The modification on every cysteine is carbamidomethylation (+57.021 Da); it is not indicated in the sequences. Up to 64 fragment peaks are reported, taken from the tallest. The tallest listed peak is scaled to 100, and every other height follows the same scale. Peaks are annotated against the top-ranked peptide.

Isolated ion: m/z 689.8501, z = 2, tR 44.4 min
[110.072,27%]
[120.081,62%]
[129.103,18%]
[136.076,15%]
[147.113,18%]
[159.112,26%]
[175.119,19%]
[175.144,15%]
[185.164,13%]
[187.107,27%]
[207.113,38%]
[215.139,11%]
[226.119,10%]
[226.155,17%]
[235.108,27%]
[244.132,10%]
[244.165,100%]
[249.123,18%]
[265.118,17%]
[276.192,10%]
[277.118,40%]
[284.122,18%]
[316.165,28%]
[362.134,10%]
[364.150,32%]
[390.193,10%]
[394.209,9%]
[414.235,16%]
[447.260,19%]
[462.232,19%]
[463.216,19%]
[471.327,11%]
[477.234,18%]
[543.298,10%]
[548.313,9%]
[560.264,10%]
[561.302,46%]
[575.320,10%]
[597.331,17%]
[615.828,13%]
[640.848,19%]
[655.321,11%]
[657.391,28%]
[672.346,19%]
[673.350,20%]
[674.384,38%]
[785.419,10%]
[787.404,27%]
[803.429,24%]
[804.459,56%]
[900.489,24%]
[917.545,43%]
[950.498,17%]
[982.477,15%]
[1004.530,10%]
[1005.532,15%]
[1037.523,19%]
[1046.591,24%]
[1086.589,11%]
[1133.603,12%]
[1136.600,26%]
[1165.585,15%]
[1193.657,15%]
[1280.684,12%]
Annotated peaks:
787.404,y7
900.489,y8
175.119,y1
265.118,a2
136.076,imm Y
1086.589,y10
362.134,b3-H2O
394.209,y7^2
Peptide matches:
- EYSVLNAIDQAR 0.90
PTMs: none
Elemental formula: C59H95N17O21
Precursor mass error: -2.3 ppm
Taxon: Bos taurus
Order not shown by the fragments: E1-Y2, S3-V4, N6-A11

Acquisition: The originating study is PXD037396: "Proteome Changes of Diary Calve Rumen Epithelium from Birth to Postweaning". Sampled organism(s): Bos taurus. Sample conditions: strain: Holstein; material: rumen epithelium. Proteolysis: trypsin. Which instrument and fragmentation? Q Exactive HF and HCD.